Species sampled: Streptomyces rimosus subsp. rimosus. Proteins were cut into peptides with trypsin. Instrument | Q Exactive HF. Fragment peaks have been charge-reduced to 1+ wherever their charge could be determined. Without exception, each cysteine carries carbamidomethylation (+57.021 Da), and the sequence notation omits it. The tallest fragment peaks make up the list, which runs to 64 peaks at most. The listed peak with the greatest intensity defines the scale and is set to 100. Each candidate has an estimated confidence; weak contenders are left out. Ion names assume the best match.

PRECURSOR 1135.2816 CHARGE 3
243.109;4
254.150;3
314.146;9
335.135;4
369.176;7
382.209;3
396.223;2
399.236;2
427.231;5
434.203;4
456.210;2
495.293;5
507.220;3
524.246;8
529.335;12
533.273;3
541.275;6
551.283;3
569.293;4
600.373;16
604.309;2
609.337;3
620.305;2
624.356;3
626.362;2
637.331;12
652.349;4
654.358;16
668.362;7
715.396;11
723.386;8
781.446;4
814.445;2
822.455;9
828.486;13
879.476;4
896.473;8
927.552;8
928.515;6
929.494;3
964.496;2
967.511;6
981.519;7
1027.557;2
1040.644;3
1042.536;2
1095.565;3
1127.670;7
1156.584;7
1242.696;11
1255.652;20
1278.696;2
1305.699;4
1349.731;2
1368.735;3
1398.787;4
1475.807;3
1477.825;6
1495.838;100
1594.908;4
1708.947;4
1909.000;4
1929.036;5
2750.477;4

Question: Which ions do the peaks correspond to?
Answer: 243.109 is b3+, 254.150 is internal VPG, 314.146 is b4+, 335.135 is internal GYN, 369.176 is internal PGVD, 399.236 is a5+, 427.231 is b5+, 434.203 is internal VGYN, 456.210 is internal PGVDS, 524.246 is b6-NH3+, 529.335 is y5+, 541.275 is b6+, 569.293 is internal PGVDSL, 600.373 is y6+, 626.362 is a7+, 637.331 is b7-NH3+, 654.358 is b7+, 715.396 is y7+, 828.486 is y8+, 927.552 is y9+, 964.496 is b10-NH3+, 981.519 is b10+, 1040.644 is y10+, 1095.565 is b12+, 1127.670 is y11+, 1242.696 is y12+, 1305.699 is b14+, 1398.787 is y14+, 1475.807 is b16+, 1477.825 is y15-H2O+, 1495.838 is y15+, 1594.908 is y16+, 1708.947 is y17+, 1909.000 is b20+, 1929.036 is y19+, 2750.477 is y28+

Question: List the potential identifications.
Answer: GGQAINLPMVGGPIAVGYNVPGVDSLVLDAPTLAK
Confidence: almost certain

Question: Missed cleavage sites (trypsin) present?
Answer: No site was missed.

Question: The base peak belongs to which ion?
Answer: Peak m/z 1495.838 -> y15+: the last 15 residues (PGVDSLVLDAPTLAK), charge 1+.

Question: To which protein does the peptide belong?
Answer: Phosphate-binding protein (pstS1, A0ABY3Z5U7), residues 127 to 161.

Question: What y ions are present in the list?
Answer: y5, y6, y7, y8, y9, y10, y11, y12, y14, y15, y16, y17, y19 and y28.